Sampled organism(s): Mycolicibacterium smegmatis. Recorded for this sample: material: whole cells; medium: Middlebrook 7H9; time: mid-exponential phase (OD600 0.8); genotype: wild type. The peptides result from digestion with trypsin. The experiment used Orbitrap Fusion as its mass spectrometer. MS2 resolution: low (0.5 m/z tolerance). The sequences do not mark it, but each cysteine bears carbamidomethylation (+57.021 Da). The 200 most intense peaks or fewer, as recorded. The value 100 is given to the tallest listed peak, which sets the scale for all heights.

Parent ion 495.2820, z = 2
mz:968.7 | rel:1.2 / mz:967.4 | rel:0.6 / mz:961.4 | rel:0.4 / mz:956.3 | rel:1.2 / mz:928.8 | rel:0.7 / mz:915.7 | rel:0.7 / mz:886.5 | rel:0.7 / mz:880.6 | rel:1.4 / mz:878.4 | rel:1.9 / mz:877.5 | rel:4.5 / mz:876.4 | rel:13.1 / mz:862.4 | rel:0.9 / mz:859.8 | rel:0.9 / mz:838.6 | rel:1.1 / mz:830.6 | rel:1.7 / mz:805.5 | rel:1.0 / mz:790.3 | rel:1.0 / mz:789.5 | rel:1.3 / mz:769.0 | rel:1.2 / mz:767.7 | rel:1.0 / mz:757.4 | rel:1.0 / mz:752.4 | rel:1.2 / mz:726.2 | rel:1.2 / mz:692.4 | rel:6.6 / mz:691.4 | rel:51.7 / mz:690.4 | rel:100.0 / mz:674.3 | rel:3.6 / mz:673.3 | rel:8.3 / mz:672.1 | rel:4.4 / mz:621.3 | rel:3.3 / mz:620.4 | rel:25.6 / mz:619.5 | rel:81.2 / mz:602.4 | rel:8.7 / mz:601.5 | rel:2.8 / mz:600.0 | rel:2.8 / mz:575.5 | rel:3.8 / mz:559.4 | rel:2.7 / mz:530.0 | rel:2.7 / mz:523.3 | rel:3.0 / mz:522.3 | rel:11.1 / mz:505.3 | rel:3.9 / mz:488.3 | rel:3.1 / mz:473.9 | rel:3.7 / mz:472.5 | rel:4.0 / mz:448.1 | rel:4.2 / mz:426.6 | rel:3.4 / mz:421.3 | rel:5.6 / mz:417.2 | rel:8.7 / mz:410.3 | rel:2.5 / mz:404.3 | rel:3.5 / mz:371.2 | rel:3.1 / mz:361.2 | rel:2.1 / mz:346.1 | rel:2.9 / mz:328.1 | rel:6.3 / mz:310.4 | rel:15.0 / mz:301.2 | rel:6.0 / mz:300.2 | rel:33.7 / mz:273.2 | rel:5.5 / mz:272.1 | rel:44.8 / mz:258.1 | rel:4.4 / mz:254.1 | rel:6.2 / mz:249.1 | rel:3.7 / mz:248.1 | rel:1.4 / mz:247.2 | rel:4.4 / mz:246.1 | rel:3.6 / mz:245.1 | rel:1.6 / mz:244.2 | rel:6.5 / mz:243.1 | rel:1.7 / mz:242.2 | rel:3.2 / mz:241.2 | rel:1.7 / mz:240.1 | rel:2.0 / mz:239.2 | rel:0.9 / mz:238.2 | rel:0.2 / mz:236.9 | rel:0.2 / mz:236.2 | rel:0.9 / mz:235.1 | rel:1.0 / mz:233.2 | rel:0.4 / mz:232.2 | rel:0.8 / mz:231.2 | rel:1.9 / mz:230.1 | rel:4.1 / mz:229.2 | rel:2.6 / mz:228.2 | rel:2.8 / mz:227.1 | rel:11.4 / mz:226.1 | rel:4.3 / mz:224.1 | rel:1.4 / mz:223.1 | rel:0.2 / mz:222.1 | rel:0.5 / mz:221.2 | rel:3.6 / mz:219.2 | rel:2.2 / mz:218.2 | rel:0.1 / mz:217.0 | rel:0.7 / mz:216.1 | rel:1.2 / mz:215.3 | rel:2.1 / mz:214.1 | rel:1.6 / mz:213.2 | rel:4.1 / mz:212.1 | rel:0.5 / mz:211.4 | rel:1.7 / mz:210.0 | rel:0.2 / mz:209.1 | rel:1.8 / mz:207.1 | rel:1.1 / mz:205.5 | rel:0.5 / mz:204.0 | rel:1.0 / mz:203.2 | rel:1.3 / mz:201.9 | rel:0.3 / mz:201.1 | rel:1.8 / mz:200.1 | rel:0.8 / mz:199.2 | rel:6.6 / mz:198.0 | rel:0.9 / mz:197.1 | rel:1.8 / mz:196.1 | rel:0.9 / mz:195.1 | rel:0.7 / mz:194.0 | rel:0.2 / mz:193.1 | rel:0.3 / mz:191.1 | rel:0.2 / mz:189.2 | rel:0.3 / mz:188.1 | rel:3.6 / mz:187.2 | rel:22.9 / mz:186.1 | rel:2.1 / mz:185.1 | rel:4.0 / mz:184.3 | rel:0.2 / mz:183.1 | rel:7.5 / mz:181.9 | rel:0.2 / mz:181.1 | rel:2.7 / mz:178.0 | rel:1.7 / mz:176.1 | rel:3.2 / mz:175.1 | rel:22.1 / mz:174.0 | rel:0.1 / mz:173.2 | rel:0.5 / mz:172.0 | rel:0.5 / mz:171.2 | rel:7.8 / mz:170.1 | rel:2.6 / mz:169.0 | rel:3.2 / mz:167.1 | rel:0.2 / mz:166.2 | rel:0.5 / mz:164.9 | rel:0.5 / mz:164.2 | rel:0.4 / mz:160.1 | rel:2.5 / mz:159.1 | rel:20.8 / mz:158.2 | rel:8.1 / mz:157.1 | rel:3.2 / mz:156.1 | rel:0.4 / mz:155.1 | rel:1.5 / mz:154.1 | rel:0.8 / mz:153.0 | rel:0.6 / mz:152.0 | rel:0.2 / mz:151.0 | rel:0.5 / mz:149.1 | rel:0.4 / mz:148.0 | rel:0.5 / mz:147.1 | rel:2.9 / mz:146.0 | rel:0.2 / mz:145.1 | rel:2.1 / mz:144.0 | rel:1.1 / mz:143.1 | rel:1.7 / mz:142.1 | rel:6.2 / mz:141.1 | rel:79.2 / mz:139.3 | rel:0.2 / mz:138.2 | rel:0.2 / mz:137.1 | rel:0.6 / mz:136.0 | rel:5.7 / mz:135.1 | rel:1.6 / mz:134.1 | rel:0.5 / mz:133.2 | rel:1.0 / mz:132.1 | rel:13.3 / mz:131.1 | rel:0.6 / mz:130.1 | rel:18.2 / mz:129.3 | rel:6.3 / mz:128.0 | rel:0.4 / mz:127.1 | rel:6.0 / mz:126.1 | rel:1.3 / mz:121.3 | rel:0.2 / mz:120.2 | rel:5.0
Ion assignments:
immonium F 120.2
y1-H2O 157.1
y1-NH3 158.2
immonium W 159.1
y1 175.1
a2 272.1
b2 300.2
y5 2+ 310.4
b3 371.2
y3-NH3 404.3
y3 421.3
y4 522.3
y4 13C 523.3
y5-NH3 602.4
y5 619.5
y5 13C 620.4
y6-NH3 673.3
y6-NH3 13C 674.3
y6 690.4
y6 13C 691.4
y7 876.4
y7 13C 877.5
Rank 1: LWAPTFVR
Estimated probability: 0.99
Lower-ranked matches: none found
PTMs: none | Formula: C49H72N12O10 | Share of listed intensity explained: 52% | Bonds covered: 6 of 7 | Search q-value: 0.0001 | Observed mass: 988.549 Da | Order not fixed by the main ion series: F6-V7